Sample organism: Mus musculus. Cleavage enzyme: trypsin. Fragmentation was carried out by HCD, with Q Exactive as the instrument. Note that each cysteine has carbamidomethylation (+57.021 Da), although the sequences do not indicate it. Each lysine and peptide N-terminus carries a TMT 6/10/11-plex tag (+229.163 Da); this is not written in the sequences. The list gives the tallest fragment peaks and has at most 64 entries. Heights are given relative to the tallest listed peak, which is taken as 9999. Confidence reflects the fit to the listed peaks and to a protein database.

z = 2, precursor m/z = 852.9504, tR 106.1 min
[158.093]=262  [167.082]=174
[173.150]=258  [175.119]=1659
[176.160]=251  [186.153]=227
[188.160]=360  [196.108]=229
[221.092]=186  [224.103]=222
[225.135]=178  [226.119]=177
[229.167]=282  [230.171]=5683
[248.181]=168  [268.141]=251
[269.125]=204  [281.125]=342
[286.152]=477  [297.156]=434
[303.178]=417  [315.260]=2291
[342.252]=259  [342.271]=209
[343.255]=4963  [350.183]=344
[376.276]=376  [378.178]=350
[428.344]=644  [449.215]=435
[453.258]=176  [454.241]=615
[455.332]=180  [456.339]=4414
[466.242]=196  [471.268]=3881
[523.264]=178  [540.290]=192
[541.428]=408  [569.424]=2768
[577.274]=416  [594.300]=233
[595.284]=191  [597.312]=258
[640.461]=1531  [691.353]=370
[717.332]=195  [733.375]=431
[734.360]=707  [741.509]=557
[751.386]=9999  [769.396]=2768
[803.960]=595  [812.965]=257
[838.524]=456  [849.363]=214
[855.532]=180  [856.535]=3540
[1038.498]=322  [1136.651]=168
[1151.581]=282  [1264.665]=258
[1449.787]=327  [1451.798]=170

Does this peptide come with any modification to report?
Yes; phosphorylation on S10.

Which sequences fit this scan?
LLLATDPGGS[Phospho]PAQR, 99%

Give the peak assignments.
  158.093 y_1-NH3
  175.119 y_1
  230.171 cleaved tag
  286.152 y_2-NH3
  297.156 int PAQ
  303.178 y_2
  315.260 a_1
  343.255 b_1
  428.344 a_2
  453.258 y_4-H2O
  454.241 y_4-NH3
  456.339 b_2
  471.268 y_4
  540.290 y_5-H3PO4
  541.428 a_3
  569.424 b_3
  597.312 y_6-H3PO4
  640.461 b_4
  741.509 b_5
  751.386 y_8-H3PO4
  803.960 parent-H3PO4++
  838.524 b_6-H2O
  849.363 y_8
  856.535 b_6
  1038.498 y_11-H3PO4
  1136.651 b_10-H3PO4
  1151.581 y_12-H3PO4
  1264.665 y_13-H3PO4

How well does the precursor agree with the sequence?
Theory gives m/z 852.9478; the error is then +3.1 ppm.

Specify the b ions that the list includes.
b1, b2, b3, b4, b5 and b6.

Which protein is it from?
Alpha-tubulin N-acetyltransferase 1 (Atat1, Q8K341), residues 306 to 319.